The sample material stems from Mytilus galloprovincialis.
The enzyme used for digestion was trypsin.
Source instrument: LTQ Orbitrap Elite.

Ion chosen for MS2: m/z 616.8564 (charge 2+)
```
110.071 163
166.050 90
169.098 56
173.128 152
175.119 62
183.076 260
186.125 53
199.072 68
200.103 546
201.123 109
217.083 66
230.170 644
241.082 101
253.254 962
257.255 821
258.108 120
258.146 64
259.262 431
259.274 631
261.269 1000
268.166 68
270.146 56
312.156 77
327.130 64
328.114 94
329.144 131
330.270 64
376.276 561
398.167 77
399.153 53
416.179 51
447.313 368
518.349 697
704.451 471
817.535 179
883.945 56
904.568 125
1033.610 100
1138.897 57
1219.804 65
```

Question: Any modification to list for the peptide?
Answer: Yes, the following: a TMT 6/10/11-plex tag on K10.

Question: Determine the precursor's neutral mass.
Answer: Mass (neutral) 1231.698 Da, computed as (m/z − 1.00728) × 2.

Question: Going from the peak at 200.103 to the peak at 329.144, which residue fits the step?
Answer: Gap of 129.041 observed, consistent with residue mass 129.043 for glutamate (E).

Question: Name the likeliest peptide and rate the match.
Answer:
1) AQESLSVAAK(tmt) (prob. 99%)

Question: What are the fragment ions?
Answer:
b2-NH3	183.076
b2	200.103
tag ion	230.170
SVA internal	258.146
b3	329.144
y1	376.276
b4-H2O	398.167
b4-NH3	399.153
b4	416.179
y2	447.313
y3	518.349
y5	704.451
y6	817.535
y7	904.568
y8	1033.610

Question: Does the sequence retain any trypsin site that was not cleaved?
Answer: No, none.